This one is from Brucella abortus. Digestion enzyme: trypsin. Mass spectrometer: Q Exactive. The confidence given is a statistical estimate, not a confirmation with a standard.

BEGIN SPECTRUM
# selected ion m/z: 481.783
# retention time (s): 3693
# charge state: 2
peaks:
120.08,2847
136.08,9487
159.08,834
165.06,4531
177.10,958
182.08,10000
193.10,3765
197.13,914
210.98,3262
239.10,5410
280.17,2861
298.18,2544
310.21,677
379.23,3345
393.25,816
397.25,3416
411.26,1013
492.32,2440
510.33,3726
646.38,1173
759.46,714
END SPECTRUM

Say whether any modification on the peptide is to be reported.
Modifications to report: none.

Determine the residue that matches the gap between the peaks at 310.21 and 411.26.
For a gap of 101.05, the match is threonine (T), with residue mass 101.05.

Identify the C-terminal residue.
Tyrosine [Y].

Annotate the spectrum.
182.08 is y1+; 239.10 is y2+; 310.21 is b3+; 411.26 is b4+; 510.33 is b5+; 393.25 is b4-H2O+; 492.32 is b5-H2O+; 159.08 is int TG; 197.13 is int PV; 280.17 is int PVT-H2O; 298.18 is int PVT; 397.25 is int PVTV; 136.08 is imm Y

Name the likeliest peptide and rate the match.
1. IPVTVLTGY [very strong]